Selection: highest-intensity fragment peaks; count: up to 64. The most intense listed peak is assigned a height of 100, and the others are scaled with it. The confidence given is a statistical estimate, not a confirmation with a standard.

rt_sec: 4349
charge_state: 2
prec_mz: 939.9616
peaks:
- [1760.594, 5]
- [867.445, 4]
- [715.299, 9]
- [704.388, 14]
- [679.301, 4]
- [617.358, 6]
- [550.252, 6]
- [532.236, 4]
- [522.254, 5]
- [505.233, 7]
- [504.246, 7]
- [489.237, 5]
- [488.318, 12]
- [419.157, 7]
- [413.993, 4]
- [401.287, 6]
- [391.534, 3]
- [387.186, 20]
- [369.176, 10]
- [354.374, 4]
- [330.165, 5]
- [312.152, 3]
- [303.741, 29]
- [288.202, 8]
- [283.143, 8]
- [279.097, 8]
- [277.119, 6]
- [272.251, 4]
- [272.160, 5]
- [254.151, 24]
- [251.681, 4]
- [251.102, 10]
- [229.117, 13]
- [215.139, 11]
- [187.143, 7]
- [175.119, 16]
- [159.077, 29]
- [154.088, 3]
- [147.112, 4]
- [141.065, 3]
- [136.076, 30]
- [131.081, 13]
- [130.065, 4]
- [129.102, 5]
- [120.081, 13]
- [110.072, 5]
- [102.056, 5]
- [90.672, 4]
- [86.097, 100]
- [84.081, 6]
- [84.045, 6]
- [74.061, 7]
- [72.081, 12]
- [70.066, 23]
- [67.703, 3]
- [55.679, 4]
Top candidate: GTLDYFSDLYSESIIR
Confidence in the match: 0.99
Molecular formula: C85H127N19O29; Mass error: +2.1 ppm; Intensity explained: 70%; Cleavages seen: 11 of 15; Neutral mass: 1877.909 Da; Order not shown by the fragments: G1-T2, F6-L9
What each peak is: immonium T = 74.061, immonium E-H2O = 84.045, immonium L/I = 86.097, immonium E = 102.056, immonium F = 120.081, a2 = 131.081, immonium Y = 136.076, b2-H2O = 141.065, b2 = 159.077, y1 = 175.119, int TL-CO = 187.143, int TL = 215.139, int LD = 229.117, int YS = 251.102, b3-H2O = 254.151, b3 = 272.160, int DY = 279.097, y2 = 288.202, int TLD-H2O = 312.152, int TLD = 330.165, b4-H2O = 369.176, b4 = 387.186, y3 = 401.287, y4 = 488.318, a5 = 522.254, b5-H2O = 532.236, b5 = 550.252, y5 = 617.358, b6-H2O = 679.301, y6 = 704.388, y7 = 867.445

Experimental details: Material from Fructobacillus tropaeoli was analysed. The protease here was trypsin. Fragment spectra were generated by HCD and measured on Q Exactive HF.